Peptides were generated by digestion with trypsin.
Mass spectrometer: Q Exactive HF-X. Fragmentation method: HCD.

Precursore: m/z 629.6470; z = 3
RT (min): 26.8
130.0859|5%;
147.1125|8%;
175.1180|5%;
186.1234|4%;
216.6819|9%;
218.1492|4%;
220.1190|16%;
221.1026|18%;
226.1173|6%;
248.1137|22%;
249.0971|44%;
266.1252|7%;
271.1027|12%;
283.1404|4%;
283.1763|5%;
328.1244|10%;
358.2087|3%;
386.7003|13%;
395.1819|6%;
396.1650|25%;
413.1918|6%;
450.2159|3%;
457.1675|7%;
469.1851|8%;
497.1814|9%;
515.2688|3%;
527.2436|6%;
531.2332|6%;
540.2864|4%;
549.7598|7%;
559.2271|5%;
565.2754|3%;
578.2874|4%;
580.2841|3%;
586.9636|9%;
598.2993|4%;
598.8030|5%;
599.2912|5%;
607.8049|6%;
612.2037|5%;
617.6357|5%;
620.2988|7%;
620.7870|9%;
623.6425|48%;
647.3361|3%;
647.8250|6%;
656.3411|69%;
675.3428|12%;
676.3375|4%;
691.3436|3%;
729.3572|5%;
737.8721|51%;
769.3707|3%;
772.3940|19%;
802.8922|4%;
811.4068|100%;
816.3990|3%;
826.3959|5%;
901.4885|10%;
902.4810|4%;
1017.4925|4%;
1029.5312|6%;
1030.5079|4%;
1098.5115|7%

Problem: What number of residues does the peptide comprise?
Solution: The peptide is 17 residues long.

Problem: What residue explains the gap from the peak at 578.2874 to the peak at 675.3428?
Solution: It works out to 97.0554, which fits proline (P) (residue mass 97.0528).

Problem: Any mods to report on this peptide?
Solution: No.

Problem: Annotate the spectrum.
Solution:
175.1180	y1
578.2874	y6
675.3428	y7
772.3940	y8
386.7003	y8^2
656.3411	y13^2
737.8721	y14^2
811.4068	y15^2
586.9636	y16^3
266.1252	b2
413.1918	b3
598.8030	y12-H2O^2
647.3361	y13-H2O^2
647.8250	y13-NH3^2
729.3572	y14-NH3^2
802.8922	y15-NH3^2
248.1137	b2-H2O
249.0971	b2-NH3
395.1819	b3-H2O
396.1650	b3-NH3
559.2271	b4-NH3
1098.5115	b9-NH3
549.7598	b9-NH3^2
623.6425	precursor-H2O^3
226.1173	int. QP
540.2864	int. PSRAQ

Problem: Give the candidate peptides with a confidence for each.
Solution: QHFYPSRAQPPSSAASR (firm)